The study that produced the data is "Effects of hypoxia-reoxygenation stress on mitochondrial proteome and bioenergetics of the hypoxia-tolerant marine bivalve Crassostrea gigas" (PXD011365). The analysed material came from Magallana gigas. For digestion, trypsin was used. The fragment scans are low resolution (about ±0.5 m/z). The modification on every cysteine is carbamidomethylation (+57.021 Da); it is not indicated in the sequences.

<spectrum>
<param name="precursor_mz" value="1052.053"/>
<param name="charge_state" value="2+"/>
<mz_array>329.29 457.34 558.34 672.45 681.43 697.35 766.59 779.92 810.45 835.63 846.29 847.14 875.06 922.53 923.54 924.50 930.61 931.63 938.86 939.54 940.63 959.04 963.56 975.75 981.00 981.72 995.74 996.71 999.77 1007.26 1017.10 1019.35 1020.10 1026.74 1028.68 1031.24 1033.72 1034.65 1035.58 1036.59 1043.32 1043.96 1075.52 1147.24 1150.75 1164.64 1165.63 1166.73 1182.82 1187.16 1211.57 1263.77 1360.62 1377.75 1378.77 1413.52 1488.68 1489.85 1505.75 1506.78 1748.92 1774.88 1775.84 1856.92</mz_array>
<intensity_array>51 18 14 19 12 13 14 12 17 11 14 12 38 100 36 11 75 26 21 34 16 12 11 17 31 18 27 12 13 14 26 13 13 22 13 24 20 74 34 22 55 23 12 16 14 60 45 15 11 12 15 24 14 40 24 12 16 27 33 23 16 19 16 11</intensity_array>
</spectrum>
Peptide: ILQGWQNVLESYNTKPGR (0.99)
Matched intensity: 54%
Cleavages seen: 12 of 17
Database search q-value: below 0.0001
Neutral mass: 2102.091 Da
Order not shown by the fragments: L2-Q3, G4-W5, L9-E10, P16-R18
Identified fragments:
* 329.29 = y3
* 457.34 = y4
* 558.34 = y5
* 672.45 = y6
* 835.63 = y7
* 922.53 = y8
* 1164.64 = y10
* 1263.77 = y11
* 1377.75 = y12
* 1505.75 = y13
* 1748.92 = y15
* 875.06 = y15++
* 995.74 = y17++
* 939.54 = b8
* 1774.88 = b15
* 1034.65 = b9-H2O
* 1043.32 = precursor-H2O++
* 923.54 = y8 isotope
* 940.63 = b8 isotope
* 1035.58 = b9-H2O isotope
* 1165.63 = y10 isotope
* 1378.77 = y12 isotope
* 1506.78 = y13 isotope
* 1775.84 = b15 isotope